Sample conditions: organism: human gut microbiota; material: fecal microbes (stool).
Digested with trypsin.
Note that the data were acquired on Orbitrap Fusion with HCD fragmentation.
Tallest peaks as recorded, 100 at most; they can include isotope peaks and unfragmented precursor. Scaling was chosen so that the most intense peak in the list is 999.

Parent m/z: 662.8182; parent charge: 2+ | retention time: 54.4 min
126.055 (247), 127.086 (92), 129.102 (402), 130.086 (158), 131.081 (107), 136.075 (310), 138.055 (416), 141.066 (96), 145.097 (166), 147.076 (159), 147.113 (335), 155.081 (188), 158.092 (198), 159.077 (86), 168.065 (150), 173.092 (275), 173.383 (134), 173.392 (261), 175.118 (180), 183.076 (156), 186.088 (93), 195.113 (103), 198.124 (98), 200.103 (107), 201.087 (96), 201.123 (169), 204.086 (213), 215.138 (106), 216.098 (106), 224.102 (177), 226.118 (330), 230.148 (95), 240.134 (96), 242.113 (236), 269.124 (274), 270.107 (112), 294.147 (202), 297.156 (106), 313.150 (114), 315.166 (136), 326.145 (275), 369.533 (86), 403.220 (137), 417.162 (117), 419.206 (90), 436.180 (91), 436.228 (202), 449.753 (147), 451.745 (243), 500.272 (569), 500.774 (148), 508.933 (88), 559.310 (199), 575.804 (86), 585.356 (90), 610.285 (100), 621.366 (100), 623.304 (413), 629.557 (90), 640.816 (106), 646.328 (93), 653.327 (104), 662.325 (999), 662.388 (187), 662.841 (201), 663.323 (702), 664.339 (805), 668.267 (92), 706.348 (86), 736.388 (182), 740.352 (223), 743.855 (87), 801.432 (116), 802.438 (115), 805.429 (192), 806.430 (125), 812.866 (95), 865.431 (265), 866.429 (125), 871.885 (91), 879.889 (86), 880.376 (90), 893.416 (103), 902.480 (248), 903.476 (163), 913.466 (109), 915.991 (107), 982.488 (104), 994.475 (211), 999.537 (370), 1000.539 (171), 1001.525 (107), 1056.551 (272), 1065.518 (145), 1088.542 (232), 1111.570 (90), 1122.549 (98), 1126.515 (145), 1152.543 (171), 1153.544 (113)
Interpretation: ATSAEEISEIM(+15.99)K (99%)
Formula: C54H93N13O23S
Bond coverage: 8 of 11
Neutral mass: 1323.622 Da
Order taken from the database: A1-T2, S8-I10
Fragment assignments: 129.102 y_1-H2O; 130.086 y_1-NH3; 145.097 a_2; 147.113 y_1; 155.081 b_2-H2O; 173.092 b_2; 230.148 y_2-CH4SO; 242.113 b_3-H2O; 294.147 y_2; 313.150 b_4-H2O; 417.162 internal SAEE; 559.310 y_5-CH4SO; 623.304 y_5; 736.388 y_6; 801.432 y_7-CH4SO; 802.438 y_7-CH4SO M+1; 865.431 y_7; 866.429 y_7 M+1; 994.475 y_8; 1065.518 y_9; 1088.542 y_10-CH4SO; 1152.543 y_10; 1153.544 y_10 M+1